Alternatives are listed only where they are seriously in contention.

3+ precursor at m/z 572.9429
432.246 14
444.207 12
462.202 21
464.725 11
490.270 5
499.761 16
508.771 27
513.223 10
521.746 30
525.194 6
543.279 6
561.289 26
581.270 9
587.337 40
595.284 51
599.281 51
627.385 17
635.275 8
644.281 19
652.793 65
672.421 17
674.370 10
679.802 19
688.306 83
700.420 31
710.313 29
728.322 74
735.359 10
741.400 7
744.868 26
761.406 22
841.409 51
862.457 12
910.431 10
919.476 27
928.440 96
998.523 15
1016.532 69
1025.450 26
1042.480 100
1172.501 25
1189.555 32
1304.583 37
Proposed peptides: {"EVLADFNSIEHEEGK": 0.99}
Modified residues: none; Chemical formula: C74H113N19O28; Matched intensity: 64%; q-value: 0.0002; Residues whose order the peaks leave open: E1-L3, H11-K15
Identified fragments:
444.207  y4-H2O
464.725  y8++
521.746  y9++
525.194  int(EHEE)
581.270  y5-H2O
595.284  y10++
599.281  y5
644.281  y11-NH3++
652.793  y11++
679.802  y12-NH3++
688.306  y12++
710.313  y6-H2O
728.322  y6
841.409  y7
910.431  y8-H2O
928.440  y8
1025.450  y9-NH3
1042.480  y9
1189.555  y10
1304.583  y11

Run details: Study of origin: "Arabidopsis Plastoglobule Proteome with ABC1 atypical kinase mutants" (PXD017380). The sample is from Arabidopsis thaliana. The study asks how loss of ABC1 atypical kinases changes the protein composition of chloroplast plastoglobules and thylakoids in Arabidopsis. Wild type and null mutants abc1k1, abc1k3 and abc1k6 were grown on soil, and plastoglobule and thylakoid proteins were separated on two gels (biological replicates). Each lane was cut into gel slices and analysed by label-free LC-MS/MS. Sample details: strain: Col-0; time: 2.5 weeks growth; medium: soil, 16 hour photoperiod. Enzymatic digestion was performed using trypsin. Tandem mass spectra were obtained on Q Exactive.